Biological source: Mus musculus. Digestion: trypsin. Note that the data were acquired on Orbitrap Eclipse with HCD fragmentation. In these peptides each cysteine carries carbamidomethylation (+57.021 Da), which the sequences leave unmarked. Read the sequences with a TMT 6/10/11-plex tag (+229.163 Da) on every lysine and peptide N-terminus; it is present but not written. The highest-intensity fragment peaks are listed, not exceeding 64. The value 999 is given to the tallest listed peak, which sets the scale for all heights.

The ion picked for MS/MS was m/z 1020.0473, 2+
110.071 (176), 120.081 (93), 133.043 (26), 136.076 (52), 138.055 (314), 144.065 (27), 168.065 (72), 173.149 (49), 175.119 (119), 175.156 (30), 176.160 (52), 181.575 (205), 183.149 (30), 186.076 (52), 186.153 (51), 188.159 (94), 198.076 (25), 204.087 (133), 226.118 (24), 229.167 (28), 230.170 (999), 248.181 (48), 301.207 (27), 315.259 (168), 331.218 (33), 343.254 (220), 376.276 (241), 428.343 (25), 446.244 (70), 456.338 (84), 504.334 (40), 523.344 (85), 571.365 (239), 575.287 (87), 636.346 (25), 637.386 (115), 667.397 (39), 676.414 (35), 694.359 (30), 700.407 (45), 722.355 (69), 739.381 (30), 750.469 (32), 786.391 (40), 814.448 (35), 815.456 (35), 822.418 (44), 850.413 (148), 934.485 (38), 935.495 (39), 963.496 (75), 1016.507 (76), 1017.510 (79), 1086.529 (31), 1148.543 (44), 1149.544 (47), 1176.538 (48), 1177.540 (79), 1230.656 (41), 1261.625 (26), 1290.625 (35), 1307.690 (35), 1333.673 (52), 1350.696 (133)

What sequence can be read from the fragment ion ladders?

The 2+ precursor ion, m/z 1020.0473, has neutral mass 2038.080 Da.

y series | from C-terminus | start H2O + H+ (19.018):
y1 376.276: +357.258 = K(+229.16)
y2 523.344: +147.068 = F
y3 637.386: +114.042 = N
y4 750.469: +113.083 = L/I
Mass difference, last y ion to MH+: 1288.62 = a gap, left open

b series, reading in from the N-terminus, initial value a proton (1.007):
b1 343.254: +342.247 = L/I with the terminal +229.16
b2 456.338: +113.084 = L/I
b3 571.365: +115.027 = D
b4 700.407: +129.042 = E
b5 814.448: +114.041 = N
b7 1016.507: +202.059 = a gap that fits A + M, or D + S (order open)
b8 1176.538: +160.031 = C(+57.02)

Given the precursor mass, the b ion at 1176.538 and the y ion at 750.469 break bonds that are 113.09 apart: L/I

These steps get as far as LLDEN(202.059 Da)CLLNFK, leaving the gaps open. Read L as L or I.

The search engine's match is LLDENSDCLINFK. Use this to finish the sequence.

202.059 Da is SD, whose residues add up to 202.059.
The peptide's calculated mass is 2038.081 Da.

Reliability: firm
Matched peaks:
y1	376.28
y2	523.34
y3	637.39
y4	750.47
b1	343.25
b2	456.34
b3	571.37
b4	700.41
b5	814.45
b7	1016.51
b8	1176.54
a1	315.26
a2	428.34
a8	1148.54
imm. F	120.08
imm. C(cam)	133.04
cleaved tag	230.17
b5 iso1	815.46
b7 iso1	1017.51
a8 iso1	1149.54